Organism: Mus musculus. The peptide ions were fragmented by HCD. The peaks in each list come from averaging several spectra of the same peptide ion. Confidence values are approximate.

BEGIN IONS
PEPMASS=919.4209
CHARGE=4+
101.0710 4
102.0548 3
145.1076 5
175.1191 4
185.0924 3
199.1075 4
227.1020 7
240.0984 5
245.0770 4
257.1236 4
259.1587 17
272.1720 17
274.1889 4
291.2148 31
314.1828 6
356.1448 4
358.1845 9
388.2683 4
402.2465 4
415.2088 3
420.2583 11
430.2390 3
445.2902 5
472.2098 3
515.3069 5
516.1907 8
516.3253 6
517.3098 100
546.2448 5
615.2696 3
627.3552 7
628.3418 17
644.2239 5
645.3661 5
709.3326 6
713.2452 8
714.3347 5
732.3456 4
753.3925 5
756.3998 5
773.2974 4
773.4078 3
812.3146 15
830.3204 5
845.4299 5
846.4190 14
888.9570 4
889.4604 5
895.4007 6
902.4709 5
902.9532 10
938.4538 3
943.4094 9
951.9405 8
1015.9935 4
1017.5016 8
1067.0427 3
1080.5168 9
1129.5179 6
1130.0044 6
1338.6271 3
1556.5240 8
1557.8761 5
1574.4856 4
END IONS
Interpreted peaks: 291.2148: y(1) +K[+144.1021], 420.2583: y(2) +E, 517.3098: y(3) +P, 259.1587: y(3) 2+, 645.3661: y(4) +Q, 902.4709: y(6) +EQ, 1017.5016: y(7) +D, 709.3326: y(11) 2+, 644.2239: b(5), 830.3204: b(7) +SV, 943.4094: b(8) +I, 895.4007: b(16) 2+, 951.9405: b(17) 2+ +L, 1129.5179: b(20) 2+ +PEE, 274.1889: y(1)-NH3, 402.2465: y(2)-H2O, 627.3552: y(4)-H2O, 628.3418: y(4)-NH3, 314.1828: y(4)-H2O 2+, 756.3998: y(5)-NH3, 358.1845: b(3)-H3PO4, 415.2088: b(4)-H3PO4, 546.2448: b(5)-H3PO4, 713.2452: b(6)-H2O, 732.3456: b(7)-H3PO4, 812.3146: b(7)-H2O, 845.4299: b(8)-H3PO4, 846.4190: b(16)-H3PO4 2+, 902.9532: b(17)-H3PO4 2+, 1015.9935: b(19)-H3PO4 2+, 1080.5168: b(20)-H3PO4 2+, 185.0924: internal-PS, 199.1075: internal-PE-CO, 227.1020: internal-PE, 245.0770: internal-ED, 257.1236: internal-QQ, 356.1448: internal-PEE, 516.1907: internal-PSSED, 101.0710: imm. Q, 102.0548: imm. E, 145.1076: intact tag, 1130.0044: b(20) 2+ isotope
Call: [+144.1021]-SGS[+79.9663]GMSVISSSSVDQRLPEEPSSEDEQQPEK[+144.1021] (80%) or [+144.1021]-S[+79.9663]GSGMSVISSSSVDQRLPEEPSSEDEQQPEK[+144.1021] (15%)
Localization is not certain.
Taxon: Mus musculus